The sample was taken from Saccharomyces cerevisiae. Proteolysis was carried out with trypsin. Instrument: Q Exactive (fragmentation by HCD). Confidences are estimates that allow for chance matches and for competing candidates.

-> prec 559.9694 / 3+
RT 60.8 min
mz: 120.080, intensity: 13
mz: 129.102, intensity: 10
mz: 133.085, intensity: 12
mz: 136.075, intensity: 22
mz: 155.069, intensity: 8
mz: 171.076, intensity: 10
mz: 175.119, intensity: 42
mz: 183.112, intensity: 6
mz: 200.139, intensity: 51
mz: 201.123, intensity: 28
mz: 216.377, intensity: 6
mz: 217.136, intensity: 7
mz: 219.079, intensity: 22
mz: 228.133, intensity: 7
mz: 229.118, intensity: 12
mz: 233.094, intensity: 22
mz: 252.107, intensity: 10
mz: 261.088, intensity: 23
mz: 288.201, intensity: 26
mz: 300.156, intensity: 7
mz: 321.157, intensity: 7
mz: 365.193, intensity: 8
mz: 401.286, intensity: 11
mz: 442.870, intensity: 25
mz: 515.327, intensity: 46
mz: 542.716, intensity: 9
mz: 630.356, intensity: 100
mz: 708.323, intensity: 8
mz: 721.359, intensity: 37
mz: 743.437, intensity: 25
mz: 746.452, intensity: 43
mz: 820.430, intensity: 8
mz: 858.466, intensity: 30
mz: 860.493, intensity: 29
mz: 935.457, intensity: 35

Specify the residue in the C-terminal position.
The residue is arginine (R).

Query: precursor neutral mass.
Computed: 1676.886 Da. Method: (m/z − 1.00728) × 3.

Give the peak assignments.
ion	m/z
y1 +R	175.119
y2 +L	288.201
y3 +I	401.286
y4 +N	515.327
y5 +D	630.356
y6 +I	743.437
y7 +D	858.466
b2 +NI	228.133
b6	721.359
b7 +V	820.430
b8 +D	935.457
a2	200.139
int EV-CO	201.123
int EV	229.118
int NH	252.107
int INH	365.193

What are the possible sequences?
1. NINHLEVDIDNILR (confident, 99%)

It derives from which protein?
Serine/threonine-protein kinase GIN4 (GIN4, Q12263), residues 648 to 661.